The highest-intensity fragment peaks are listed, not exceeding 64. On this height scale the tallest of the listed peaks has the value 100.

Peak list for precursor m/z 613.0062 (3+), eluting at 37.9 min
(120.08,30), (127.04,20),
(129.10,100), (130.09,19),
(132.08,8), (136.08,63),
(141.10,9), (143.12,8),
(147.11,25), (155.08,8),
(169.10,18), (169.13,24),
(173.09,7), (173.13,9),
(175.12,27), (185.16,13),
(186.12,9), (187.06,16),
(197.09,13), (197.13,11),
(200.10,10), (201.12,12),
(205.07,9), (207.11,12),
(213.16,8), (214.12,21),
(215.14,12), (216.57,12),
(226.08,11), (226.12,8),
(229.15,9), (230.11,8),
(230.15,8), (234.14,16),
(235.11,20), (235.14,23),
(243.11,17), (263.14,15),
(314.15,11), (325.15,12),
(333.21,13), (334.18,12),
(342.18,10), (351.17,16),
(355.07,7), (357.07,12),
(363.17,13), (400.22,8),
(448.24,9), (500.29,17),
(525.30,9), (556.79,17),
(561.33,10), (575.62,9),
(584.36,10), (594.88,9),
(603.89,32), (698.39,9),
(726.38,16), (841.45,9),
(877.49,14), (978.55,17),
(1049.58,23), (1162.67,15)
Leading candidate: VNQAYVIATSTKIDVSK
How sure: very strong, 99%
Molecular formula: C81H137N21O27; Explained intensity: 44%; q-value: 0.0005; Residues the ladder does not order: V1-N2, A4-V6, S10-K12
Assignments: 129.10 -> y1-18 | 130.09 -> y1-17 | 136.08 -> Imm-Y | 147.11 -> y1 | 186.12 -> a2 | 197.09 -> b2-17 | 214.12 -> b2 | 234.14 -> y2 | 314.15 -> internal NQA | 325.15 -> b3-17 | 333.21 -> y3 | 334.18 -> internal AYV | 342.18 -> b3 | 363.17 -> internal QAY | 448.24 -> y4 | 525.30 -> y10(2+) | 561.33 -> y5 | 841.45 -> b8-18 | 877.49 -> y8 | 978.55 -> y9 | 1049.58 -> y10 | 1162.67 -> y11

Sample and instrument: Protease used: trypsin. Measured on Q Exactive (HCD).